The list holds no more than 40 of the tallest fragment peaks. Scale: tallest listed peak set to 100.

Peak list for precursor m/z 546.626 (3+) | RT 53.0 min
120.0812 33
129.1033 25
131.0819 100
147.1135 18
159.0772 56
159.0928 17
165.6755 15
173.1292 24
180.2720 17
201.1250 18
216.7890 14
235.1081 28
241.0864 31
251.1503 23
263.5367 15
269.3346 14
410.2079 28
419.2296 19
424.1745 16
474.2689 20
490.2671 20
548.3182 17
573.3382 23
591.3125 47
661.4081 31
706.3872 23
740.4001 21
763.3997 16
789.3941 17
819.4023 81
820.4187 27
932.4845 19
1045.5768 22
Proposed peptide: SASPIHLLPMTASGQK (prob. 0.99)
PTMs: none; Molecular formula: C71H120N20O22S; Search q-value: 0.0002; Protein's organism: Aspergillus oryzae; Residues the ladder does not order: S1-A2, S3-H6, P9-M10, S13-Q15
Ions assigned:
* 129.1033 = y1-H2O
* 131.0819 = a2
* 147.1135 = y1
* 159.0772 = b2
* 251.1503 = IH internal
* 410.2079 = y8 2+
* 419.2296 = y4
* 490.2671 = y5
* 591.3125 = y6
* 706.3872 = b7
* 740.4001 = y14 2+
* 819.4023 = y8
* 932.4845 = y9
* 1045.5768 = y10

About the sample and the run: The study covers Lathyrus oleraceus and Aspergillus oryzae RIB40. Sample conditions: material: aqueous extract of colonized pea; time: 7 days; medium: whole yellow pea (solid-state fermentation). Peptides were produced with trypsin as the protease. Source instrument: Orbitrap Exploris 480.